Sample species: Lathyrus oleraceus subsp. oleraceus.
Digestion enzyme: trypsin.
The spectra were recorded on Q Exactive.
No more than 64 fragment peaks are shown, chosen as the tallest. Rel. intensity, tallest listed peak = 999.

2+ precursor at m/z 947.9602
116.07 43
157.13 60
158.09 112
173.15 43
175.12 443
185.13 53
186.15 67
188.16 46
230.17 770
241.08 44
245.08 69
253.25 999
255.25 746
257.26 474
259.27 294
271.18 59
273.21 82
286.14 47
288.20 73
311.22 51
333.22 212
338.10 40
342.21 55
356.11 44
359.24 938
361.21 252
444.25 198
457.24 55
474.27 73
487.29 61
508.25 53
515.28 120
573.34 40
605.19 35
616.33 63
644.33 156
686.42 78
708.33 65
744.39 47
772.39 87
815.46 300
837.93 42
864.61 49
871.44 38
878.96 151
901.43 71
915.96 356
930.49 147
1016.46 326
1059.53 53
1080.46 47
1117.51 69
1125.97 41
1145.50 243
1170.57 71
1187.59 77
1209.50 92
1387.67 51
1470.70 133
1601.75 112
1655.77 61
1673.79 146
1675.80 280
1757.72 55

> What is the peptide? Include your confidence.
  [+229.1629]-MM[+15.9949]AEQEDEIVDALR	very high

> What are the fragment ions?
175.12 (y1), 288.20 (y2), 359.24 (y3), 474.27 (y4), 573.34 (y5), 686.42 (y6), 815.46 (y7), 930.49 (y8), 1059.53 (y9), 1187.59 (y10), 1387.67 (y12), 361.21 (b1), 508.25 (b2), 708.33 (b4), 1080.46 (b7), 1209.50 (b8), 158.09 (y1-NH3), 271.18 (y2-NH3), 342.21 (y3-NH3), 457.24 (y4-NH3), 1170.57 (y10-NH3), 1470.70 (y13-CH4SO), 444.25 (b2-CH4SO), 515.28 (b3-CH4SO), 644.33 (b4-CH4SO), 772.39 (b5-CH4SO), 901.43 (b6-CH4SO), 1016.46 (b7-CH4SO), 1145.50 (b8-CH4SO), 333.22 (a1), 915.96 (p-CH4SO^2+), 286.14 (int VDA), 230.17 (cleaved tag)

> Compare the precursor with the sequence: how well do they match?
The calculated m/z comes out at 947.9580, for an error of +2.3 ppm.

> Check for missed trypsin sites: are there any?
None.

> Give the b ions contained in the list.
b1, b2, b4, b7 and b8.